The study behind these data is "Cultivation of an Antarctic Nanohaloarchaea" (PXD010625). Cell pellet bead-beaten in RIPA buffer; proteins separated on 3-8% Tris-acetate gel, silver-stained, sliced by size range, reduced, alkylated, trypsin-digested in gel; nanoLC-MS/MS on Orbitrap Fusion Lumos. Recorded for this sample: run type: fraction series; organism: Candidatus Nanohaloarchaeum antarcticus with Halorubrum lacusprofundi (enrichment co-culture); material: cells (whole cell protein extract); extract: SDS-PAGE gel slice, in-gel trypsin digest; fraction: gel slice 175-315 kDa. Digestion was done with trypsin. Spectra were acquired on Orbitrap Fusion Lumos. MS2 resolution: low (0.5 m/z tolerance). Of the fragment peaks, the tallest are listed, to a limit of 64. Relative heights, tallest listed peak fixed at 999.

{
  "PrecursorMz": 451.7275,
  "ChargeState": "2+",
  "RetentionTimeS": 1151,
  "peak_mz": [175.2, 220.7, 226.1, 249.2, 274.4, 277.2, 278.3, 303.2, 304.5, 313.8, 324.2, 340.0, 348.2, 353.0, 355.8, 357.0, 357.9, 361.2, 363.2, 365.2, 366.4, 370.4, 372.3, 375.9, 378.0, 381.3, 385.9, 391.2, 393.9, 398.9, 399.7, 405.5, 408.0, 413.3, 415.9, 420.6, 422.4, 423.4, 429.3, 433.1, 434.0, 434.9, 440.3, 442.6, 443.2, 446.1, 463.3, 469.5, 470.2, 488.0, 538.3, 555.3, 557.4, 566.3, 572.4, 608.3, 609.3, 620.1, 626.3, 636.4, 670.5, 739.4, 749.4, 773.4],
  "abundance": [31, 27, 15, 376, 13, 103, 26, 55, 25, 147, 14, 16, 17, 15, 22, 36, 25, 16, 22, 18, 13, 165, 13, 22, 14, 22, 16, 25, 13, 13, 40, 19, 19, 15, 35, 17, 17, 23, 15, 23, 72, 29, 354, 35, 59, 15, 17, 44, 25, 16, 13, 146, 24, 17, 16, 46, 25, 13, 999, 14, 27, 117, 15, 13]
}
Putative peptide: YIADHGAR
Probability correct: 0.99
Other contenders: -
Modifications: none; Calculated monoisotopic mass: 901.4406 Da; Precursor error: -0.2 ppm; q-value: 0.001; Precursor neutral mass: 901.440 Da; Order taken from the database: G6-A7
Annotated peaks: 175.2 y1, 303.2 y3, 440.3 y4, 220.7 y4 2+, 555.3 y5, 626.3 y6, 313.8 y6 2+, 739.4 y7, 370.4 y7 2+, 277.2 b2, 608.3 y6-H2O, 249.2 a2